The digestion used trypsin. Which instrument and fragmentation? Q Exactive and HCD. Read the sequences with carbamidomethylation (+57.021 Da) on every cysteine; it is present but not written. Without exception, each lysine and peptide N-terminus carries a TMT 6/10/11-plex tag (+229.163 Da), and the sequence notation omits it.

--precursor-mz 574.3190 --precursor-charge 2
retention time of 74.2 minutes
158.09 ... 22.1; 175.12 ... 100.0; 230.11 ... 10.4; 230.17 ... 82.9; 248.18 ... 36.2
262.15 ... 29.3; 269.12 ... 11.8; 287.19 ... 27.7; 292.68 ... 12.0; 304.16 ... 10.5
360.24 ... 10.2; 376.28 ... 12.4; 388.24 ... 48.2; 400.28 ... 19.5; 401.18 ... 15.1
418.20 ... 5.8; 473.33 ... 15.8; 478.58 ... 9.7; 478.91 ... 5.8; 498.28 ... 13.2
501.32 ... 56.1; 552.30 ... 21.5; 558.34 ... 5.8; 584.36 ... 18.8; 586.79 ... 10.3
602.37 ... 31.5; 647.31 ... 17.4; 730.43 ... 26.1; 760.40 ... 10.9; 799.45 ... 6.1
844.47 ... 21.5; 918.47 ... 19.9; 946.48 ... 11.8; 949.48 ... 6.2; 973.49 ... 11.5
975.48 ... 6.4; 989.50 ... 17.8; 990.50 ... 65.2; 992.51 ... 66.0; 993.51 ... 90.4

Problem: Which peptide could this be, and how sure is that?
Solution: GTITQNER
ID confidence: very high

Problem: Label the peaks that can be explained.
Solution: 158.09 -> y1-NH3, 175.12 -> y1, 230.11 -> int TQ, 230.17 -> cleaved tag, 287.19 -> b1, 304.16 -> y2, 360.24 -> a2, 388.24 -> b2, 401.18 -> y3-NH3, 418.20 -> y3, 473.33 -> a3, 501.32 -> b3, 584.36 -> b4-H2O, 602.37 -> b4, 647.31 -> y5, 730.43 -> b5, 760.40 -> y6, 844.47 -> b6

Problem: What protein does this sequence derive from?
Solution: Inositol 1,4,5-trisphosphate-gated calcium channel ITPR1 (ITPR1, Q14643), residues 463 to 470; it is shared, with other genes numbering 1.

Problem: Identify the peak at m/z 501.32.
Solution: m/z 501.32 is due to b3, that is, the first 3 residues (GTI), charge 1+.

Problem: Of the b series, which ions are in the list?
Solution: b1, b2, b3, b4, b5 and b6.

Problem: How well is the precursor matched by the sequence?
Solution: Calculated m/z: 574.3171; error: +3.4 ppm.